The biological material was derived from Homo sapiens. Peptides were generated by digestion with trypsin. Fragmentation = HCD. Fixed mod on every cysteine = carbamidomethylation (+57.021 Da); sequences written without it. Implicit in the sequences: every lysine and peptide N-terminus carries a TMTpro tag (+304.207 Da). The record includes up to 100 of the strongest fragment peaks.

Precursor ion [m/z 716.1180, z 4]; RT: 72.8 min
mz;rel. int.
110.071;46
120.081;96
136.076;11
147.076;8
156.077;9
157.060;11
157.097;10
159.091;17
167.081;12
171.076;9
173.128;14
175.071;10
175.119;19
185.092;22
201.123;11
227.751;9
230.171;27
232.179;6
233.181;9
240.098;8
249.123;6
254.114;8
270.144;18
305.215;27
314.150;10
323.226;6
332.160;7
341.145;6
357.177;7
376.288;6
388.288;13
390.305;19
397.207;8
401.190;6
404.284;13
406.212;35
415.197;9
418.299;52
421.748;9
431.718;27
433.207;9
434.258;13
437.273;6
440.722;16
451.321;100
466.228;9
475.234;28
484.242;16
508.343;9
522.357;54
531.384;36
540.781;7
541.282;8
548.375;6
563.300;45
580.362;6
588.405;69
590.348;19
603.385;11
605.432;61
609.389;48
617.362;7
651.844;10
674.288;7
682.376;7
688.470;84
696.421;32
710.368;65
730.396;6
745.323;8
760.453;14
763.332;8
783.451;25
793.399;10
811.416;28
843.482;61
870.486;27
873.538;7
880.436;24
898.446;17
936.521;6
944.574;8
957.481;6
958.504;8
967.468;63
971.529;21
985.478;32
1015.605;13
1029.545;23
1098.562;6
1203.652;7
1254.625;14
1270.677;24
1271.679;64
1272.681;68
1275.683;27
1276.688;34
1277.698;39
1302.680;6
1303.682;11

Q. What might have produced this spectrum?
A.
- EEFTSSLSSLSSPSFTSSSSAK	0.99

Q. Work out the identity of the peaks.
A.
ion	m/z
F immonium	120.081
whole tag	305.215
internal PSF-H2O	314.150
internal PSF	332.160
internal PSFT	433.207
b1	434.258
y1	451.321
y2	522.357
b2	563.300
y3	609.389
y10++	651.844
a3	682.376
y4	696.421
b3	710.368
y5	783.451
b4-H2O	793.399
b4	811.416
y6	870.486
b5-H2O	880.436
b5	898.446
a6	957.481
b6-H2O	967.468
y7	971.529
b6	985.478
b7	1098.562
b9-H2O	1254.625
y10	1302.680
Probable second peptide in the scan: VADIGLAAWGR, 2+, precursor 716.91. Ions: y1 175.119, b3 590.348, y7 730.396, b5 760.453, y8 843.482, b6 873.538, b7 944.574, y9 958.504, b8 1015.605, y10 1029.545